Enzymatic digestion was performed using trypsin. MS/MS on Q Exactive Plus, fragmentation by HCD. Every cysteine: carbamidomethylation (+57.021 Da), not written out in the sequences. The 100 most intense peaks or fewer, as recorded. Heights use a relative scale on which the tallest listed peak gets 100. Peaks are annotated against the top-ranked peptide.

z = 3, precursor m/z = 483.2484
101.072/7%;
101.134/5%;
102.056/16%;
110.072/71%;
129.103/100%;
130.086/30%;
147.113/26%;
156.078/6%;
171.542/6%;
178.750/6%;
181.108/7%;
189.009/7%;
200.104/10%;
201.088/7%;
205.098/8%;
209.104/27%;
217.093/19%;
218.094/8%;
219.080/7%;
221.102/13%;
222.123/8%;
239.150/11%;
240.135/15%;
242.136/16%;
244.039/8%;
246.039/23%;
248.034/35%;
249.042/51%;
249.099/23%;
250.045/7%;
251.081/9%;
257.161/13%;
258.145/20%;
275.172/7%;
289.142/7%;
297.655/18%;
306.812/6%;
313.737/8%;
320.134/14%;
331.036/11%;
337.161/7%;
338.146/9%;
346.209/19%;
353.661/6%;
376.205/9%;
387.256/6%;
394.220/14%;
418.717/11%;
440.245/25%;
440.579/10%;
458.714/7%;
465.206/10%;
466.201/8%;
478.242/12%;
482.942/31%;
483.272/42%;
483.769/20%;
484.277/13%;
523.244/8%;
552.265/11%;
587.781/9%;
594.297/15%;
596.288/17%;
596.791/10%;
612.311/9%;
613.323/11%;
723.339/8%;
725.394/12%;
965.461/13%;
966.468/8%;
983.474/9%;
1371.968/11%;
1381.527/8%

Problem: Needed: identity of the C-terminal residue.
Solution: Lysine, symbol K.

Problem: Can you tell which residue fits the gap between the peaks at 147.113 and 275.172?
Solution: Peak-to-peak difference 128.059; matches glutamine (Q), residue mass 128.059.

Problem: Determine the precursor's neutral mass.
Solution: Using (m/z − 1.00728) × 3, the mass is 1446.723 Da.

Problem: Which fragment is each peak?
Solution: y1 (147.113) | y2 (275.172) | y3 (346.209) | y4²⁺ (242.136) | y5 (612.311) | y6 (725.394) | y8 (983.474) | y10²⁺ (596.288) | b2 (257.161) | b3 (394.220) | b5 (594.297) | b5²⁺ (297.655) | b6 (723.339) | b7²⁺ (418.717) | b8 (965.461) | y1-H2O (129.103) | y1-NH3 (130.086) | y2-NH3 (258.145) | y10-NH3²⁺ (587.781) | b2-H2O (239.150) | b2-NH3 (240.135) | b3-H2O (376.205) | b5-NH3²⁺ (289.142) | b6-NH3²⁺ (353.661) | internal-HAE-H2O (320.134) | internal-QHA (337.161) | internal-HAE (338.146) | immonium Q (101.072) | immonium E (102.056) | immonium H (110.072) | y10²⁺ isotope (596.791) | b8 isotope (966.468)

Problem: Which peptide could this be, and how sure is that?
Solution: KQHAEELEHAQK
ID confidence: 0.99

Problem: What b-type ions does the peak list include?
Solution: b2, b3, b5, b6, b7 and b8.

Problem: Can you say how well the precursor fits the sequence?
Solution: Error +1.3 ppm vs. calculated m/z 483.2478.

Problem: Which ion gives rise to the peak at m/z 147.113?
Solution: What appears at m/z 147.113 is y1, namely the last residue (K), charge 1+.